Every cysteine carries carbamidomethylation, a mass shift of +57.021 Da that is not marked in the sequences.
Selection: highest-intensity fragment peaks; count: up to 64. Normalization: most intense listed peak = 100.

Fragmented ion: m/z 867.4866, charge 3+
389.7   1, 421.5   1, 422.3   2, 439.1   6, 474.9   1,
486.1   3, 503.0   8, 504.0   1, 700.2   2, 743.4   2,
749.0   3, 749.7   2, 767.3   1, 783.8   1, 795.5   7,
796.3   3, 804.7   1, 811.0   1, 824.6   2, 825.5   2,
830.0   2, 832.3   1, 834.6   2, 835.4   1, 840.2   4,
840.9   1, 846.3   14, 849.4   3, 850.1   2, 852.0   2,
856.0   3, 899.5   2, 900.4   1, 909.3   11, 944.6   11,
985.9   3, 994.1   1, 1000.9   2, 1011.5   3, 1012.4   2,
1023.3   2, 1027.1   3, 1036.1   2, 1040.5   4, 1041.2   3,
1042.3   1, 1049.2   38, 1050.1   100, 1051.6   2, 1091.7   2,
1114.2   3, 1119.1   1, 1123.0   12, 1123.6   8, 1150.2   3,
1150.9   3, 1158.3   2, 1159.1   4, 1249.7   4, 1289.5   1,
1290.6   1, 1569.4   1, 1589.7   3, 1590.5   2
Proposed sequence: IGNAM[+15.9949]PLANIPVGTVIHNIETKPGK
Reliability: fairly high
Could also be: -
PTMs: oxidation on M5
Theoretical neutral mass: 2599.4156 Da
Mass error: +8.6 ppm
Share of listed intensity explained: 34%
Cleavages seen: 7 of 24
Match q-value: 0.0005
Residues whose order the peaks leave open: G2-A4, P6-L7, N9-I10, P11-K22, P23-K25
Assigned peaks: 1049.2 y20++; 1123.0 y21++; 944.6 y18++; 909.3 y17++; 503.0 b5; 795.5 y15++; 486.1 b5-NH3; 1011.5 b10; 1150.9 b22++; 1114.2 y21-H2O++; 1027.1 b20-H2O++; 700.2 y20+++; 1091.7 b11-NH3; 830.0 y24+++; 1012.4 b10 iso1; 504.0 b5 iso1

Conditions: The specimen is from Trichococcus patagoniensis. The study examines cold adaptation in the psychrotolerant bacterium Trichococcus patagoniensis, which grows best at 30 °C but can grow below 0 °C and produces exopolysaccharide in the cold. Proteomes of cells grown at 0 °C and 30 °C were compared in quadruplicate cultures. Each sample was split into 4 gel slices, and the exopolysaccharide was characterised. Sample details: strain: DSM 18806T; material: cells; treatment: growth at 0 °C; extract: French press lysate, in-gel tryptic digest; fraction: gel slice c. Peptides were produced with trypsin as the protease. The spectra come from LTQ Orbitrap, and fragmentation was by CID. Low-resolution MS/MS; allow 0.5 m/z on fragment masses.